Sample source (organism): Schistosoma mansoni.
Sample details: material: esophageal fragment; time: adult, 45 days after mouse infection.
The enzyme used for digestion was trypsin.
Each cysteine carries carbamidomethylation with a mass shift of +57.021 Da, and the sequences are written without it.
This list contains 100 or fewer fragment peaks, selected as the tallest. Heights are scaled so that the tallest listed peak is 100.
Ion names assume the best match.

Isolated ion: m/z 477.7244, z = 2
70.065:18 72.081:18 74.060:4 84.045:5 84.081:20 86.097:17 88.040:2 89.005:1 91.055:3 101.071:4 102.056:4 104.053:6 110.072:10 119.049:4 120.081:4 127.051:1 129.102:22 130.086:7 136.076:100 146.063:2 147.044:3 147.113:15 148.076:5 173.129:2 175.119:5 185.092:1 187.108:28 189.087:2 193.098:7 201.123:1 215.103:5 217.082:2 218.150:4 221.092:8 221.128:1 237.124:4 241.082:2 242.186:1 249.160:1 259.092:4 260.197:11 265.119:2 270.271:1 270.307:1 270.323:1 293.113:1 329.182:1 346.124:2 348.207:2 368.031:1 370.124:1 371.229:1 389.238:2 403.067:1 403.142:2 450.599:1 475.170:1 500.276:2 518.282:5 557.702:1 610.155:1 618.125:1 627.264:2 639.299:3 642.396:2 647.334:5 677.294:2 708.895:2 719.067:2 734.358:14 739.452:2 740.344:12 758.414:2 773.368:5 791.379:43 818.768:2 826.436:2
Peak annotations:
- 147.113: y1
- 260.197: y2
- 389.238: y3
- 518.282: y4
- 734.358: y6
- 791.379: y7
- 221.092: b2
- 129.102: y1-H2O
- 130.086: y1-NH3
- 242.186: y2-H2O
- 371.229: y3-H2O
- 500.276: y4-H2O
- 773.368: y7-H2O
- 193.098: a2
- 189.087: internal SE-CO
- 217.082: internal SE
- 241.082: internal EE-H2O
- 259.092: internal EE
- 346.124: internal SEE
- 475.170: internal SEEE
- 84.045: E-H2O immonium
- 84.081: K-NH3 immonium
- 86.097: L/I immonium
- 102.056: E immonium
- 136.076: Y immonium
Possible identities:
#1 YGSEEELK [99%]
Modified residues: none
Calculated mass: 953.4342 Da
Mass error: +0.1 ppm
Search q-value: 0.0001
Order not shown by the fragments: S3-E4